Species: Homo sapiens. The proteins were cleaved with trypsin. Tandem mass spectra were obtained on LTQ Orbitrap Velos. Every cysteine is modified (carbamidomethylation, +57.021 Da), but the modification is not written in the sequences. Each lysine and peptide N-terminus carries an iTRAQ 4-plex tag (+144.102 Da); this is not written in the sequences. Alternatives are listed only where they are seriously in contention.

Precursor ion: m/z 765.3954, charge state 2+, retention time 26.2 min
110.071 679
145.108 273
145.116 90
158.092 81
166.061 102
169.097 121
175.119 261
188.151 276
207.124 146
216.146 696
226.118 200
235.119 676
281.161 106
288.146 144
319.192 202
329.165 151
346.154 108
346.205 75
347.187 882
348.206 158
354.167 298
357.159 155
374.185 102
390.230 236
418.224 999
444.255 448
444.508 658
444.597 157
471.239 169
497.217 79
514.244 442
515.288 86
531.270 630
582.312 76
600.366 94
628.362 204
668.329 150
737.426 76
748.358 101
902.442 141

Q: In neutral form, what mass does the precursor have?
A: 1528.776 Da [(m/z − 1.00728) × 2].

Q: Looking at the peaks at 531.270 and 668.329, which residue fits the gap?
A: With a residue mass of 137.059, histidine (H) matches the gap of 137.059.

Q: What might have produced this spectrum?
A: AMAPLHPHPAGMR - 99%

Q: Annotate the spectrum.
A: 175.119: y1, 531.270: y5, 668.329: y6, 902.442: y8, 216.146: b1, 347.187: b2, 418.224: b3, 628.362: b5, 158.092: y1-NH3, 288.146: y2-H2O, 346.154: y3-NH3, 514.244: y5-NH3, 748.358: y7-NH3, 188.151: a1, 319.192: a2, 390.230: a3, 600.366: a5, 169.097: internal-AP, 207.124: internal-HP-CO, 226.118: internal-PAG, 235.119: internal-HP, 348.206: internal-PLH, 357.159: internal-PAGM, 582.312: internal-PLHPH, 110.071: immonium H, 145.108: tag ion

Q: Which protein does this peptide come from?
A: Polymerase delta-interacting protein 3 (POLDIP3, Q9BY77), residues 156 to 168.

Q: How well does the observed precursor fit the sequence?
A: A theoretical m/z of 765.4011 puts the error at -7.5 ppm.